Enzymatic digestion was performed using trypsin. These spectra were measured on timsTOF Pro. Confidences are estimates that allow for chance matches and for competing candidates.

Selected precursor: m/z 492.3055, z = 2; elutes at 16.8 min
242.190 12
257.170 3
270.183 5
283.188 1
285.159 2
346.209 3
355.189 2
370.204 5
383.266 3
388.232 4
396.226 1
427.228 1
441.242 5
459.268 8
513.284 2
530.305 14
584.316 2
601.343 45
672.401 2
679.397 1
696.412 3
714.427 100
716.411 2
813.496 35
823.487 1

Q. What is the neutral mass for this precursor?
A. 982.596 Da, found by subtracting 1.00728 from the m/z and multiplying the difference by 2.

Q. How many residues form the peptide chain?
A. Its length is 10 residues.

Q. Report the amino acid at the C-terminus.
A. The residue is arginine (R).

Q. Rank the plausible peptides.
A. (cam)-IVLAAAGGVR
Estimated probability: 0.85

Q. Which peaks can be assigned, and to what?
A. {"b2": 270.18, "b3": 383.27, "y4": 388.23, "y5": 459.27, "y6-NH3": 513.28, "y6": 530.31, "y7-NH3": 584.32, "y7": 601.34, "y8": 714.43, "y9": 813.50}